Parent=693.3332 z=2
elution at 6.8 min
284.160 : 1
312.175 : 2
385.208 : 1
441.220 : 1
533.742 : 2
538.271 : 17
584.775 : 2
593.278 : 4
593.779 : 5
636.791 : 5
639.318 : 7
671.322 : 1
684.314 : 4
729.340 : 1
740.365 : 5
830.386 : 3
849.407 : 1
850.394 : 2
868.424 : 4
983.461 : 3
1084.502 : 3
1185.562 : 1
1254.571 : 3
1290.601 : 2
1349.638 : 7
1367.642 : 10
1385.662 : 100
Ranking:
1) LSTTDQTTPEHR	99%
PTMs: none
Share of listed intensity explained: 85%
Bond coverage: 10 of 11
From protein: ATP:guanido phosphotransferase (Amuc_0058, B2ULB5)
Organism: Akkermansia muciniphila
Annotation: 284.160 b3-H2O; 312.175 y2; 385.208 b4-H2O; 441.220 y3; 533.742 y9-H2O 2+; 538.271 y4; 593.278 y10 2+; 593.779 y10 2+ M+1; 636.791 y11 2+; 639.318 y5; 729.340 b7-H2O; 740.365 y6; 830.386 b8-H2O; 868.424 y7; 983.461 y8; 1084.502 y9; 1185.562 y10; 1254.571 y11-H2O; 1385.662 precursor

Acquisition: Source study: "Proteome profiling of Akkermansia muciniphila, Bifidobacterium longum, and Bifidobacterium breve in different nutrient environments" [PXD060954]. Material from Akkermansia muciniphila ATCC BAA-835 was analysed. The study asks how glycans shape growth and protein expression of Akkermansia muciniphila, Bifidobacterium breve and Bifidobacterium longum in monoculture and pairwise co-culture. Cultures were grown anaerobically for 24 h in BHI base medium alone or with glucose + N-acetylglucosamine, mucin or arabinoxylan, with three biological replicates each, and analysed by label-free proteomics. The sample: strain: ATCC BAA-835; treatment: monoculture; medium: BHI base medium; material: cell pellet; time: 24 h. Digested with trypsin. Instrument: timsTOF Pro.